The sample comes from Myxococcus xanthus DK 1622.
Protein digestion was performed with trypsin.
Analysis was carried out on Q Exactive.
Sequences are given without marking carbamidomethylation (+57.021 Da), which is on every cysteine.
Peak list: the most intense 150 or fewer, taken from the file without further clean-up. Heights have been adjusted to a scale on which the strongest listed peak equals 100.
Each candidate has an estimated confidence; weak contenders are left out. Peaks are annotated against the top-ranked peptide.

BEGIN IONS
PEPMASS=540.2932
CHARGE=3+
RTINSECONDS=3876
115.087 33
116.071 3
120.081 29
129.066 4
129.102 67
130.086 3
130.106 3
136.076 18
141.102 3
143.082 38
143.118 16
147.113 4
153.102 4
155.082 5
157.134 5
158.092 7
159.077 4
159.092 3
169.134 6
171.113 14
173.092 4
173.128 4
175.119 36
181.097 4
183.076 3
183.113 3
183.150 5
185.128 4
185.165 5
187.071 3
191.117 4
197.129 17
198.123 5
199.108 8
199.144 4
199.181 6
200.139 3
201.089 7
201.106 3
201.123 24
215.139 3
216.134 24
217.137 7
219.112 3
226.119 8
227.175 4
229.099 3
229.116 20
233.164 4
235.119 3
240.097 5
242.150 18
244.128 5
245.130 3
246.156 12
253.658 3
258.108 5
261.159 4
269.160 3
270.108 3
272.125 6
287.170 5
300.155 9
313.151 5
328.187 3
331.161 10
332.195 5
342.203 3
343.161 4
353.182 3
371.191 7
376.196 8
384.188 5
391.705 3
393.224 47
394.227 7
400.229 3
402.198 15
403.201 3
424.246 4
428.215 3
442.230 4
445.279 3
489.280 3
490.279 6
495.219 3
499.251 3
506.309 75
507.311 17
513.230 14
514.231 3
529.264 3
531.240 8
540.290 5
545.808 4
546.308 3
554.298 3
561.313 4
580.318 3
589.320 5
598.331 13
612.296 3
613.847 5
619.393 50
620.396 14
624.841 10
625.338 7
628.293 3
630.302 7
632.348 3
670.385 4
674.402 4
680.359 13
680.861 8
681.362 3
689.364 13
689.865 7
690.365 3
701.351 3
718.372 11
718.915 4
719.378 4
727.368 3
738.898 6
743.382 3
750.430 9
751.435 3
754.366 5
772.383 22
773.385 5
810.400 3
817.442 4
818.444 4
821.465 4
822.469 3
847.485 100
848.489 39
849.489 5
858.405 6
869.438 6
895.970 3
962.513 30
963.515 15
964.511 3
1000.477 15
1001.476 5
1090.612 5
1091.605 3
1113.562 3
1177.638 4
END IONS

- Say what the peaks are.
  y1+ (175.119) | y2+ (246.156) | y3+ (393.224) | y4+ (506.309) | y4++ (253.658) | y5+ (619.393) | y6+ (750.430) | y7+ (847.485) | y7++ (424.246) | y8+ (962.513) | y9+ (1090.612) | y9++ (545.808) | y10+ (1177.638) | y10++ (589.320) | y11++ (624.841) | y12++ (689.364) | y13++ (738.898) | b2+ (143.082) | b3+ (242.150) | b4+ (371.191) | b5+ (442.230) | b6+ (529.264) | b8+ (772.383) | b9+ (869.438) | b10+ (1000.477) | b11+ (1113.562) | y1-NH3+ (158.092) | y3-NH3+ (376.196) | y4-NH3+ (489.280) | y10-H2O++ (580.318) | y12-H2O++ (680.359) | b4-H2O+ (353.182) | b8-H2O+ (754.366) | a2+ (115.087) | precursor+++ (540.290) | internal AV-CO (143.118) | internal AS (159.077) | internal AV (171.113) | internal EA-CO (173.092) | internal EA-H2O (183.076) | internal FA-CO (191.117) | internal SK-H2O (198.123) | internal IL-CO (199.181) | internal EA (201.089) | internal PM-CO (201.106) | internal VE-CO (201.123) | internal SK (216.134) | internal FA (219.112) | internal IL (227.175) | internal PM (229.099) | internal VE (229.116) | internal LF-CO (233.164) | internal KD (244.128) | internal LF (261.159) | internal ASK-H2O (269.160) | internal ASK (287.170) | internal AVE (300.155) | internal SKD-H2O (313.151) | internal SKD (331.161) | internal ASKD (402.198) | internal SKDP (428.215) | immonium F (120.081) | internal SK iso1 (217.137) | y3+ iso1 (394.227) | internal ASKD iso1 (403.201) | y4+ iso1 (507.311) | y9++ iso1 (546.308) | y5+ iso1 (620.396) | y11++ iso1 (625.338) | y12-H2O++ iso1 (680.861) | y12-H2O++ iso2 (681.362) | y12++ iso1 (689.865) | y12++ iso2 (690.365) | y6+ iso1 (751.435) | b8+ iso1 (773.385) | y7+ iso1 (848.489) | y7+ iso2 (849.489) | y8+ iso1 (963.515) | y8+ iso2 (964.511) | b10+ iso1 (1001.476)

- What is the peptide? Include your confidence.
  AAVEASKDPMILFAR
Match probability: 99%
Likely co-fragmented peptide: MIDAAEAVVGSEIGGAK/3 at m/z 539.94, with y1+ (147.113) | b2+ (245.130) | y4+ (332.195) | y5+ (445.279) | y8+ (718.372) | y9+ (817.442)